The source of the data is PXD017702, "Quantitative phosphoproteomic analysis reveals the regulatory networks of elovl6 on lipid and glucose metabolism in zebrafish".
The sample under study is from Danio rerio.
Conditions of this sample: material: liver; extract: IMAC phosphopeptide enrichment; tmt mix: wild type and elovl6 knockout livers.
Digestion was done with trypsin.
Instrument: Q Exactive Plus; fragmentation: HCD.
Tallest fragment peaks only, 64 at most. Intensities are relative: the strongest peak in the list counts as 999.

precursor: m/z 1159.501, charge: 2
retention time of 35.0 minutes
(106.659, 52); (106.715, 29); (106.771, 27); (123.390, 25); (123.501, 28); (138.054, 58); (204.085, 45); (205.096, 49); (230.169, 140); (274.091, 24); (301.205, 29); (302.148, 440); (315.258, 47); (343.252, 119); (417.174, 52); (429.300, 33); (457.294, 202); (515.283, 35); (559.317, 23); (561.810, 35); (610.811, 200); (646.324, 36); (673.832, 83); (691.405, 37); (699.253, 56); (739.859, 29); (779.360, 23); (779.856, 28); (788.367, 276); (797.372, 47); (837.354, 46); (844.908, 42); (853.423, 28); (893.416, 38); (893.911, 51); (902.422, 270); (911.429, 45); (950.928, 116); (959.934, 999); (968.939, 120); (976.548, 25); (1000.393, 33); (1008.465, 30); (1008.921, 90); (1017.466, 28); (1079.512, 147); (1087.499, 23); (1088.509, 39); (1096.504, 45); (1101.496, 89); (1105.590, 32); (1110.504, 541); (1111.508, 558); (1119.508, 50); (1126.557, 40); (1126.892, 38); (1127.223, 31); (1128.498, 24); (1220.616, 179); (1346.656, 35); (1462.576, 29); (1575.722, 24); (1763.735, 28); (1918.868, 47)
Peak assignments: 205.096: y1+ +W, 302.148: y2+ +P, 417.174: y3+ +D, 343.252: b1+ +[+229.1629]-L, 457.294: b2+ +N, 691.405: b4+ +PH, 976.548: b6+ +RE, 1105.590: b7+ +E, 1220.616: b8+ +D, 837.354: b13++, 1008.921: b16++ +LDD, 1000.393: y10-H3PO4+, 1346.656: b10-H3PO4+, 673.832: b10-H3PO4++, 1575.722: b13-H3PO4+, 788.367: b13-H3PO4++, 844.908: b14-H3PO4++, 902.422: b15-H3PO4++, 1918.868: b16-H3PO4+, 959.934: b16-H3PO4++, 1008.465: b17-H3PO4++, 315.258: a1+, 429.300: a2+, 1110.504: precursor-H3PO4++, 230.169: tag ion
Hits:
1. [+229.1629]-LNPHREEDGS[+79.9663]GGDLDDPW (prob. 99%)
Mods: a TMT 6/10/11-plex tag on the N-terminus and phosphorylation on S10; Formula: C92[13C]4H142N26[15N]O38P; From protein: Protein phosphatase 1B (ppm1bb, Q5U386); Position in protein: 365-382; Protein's organism: Danio rerio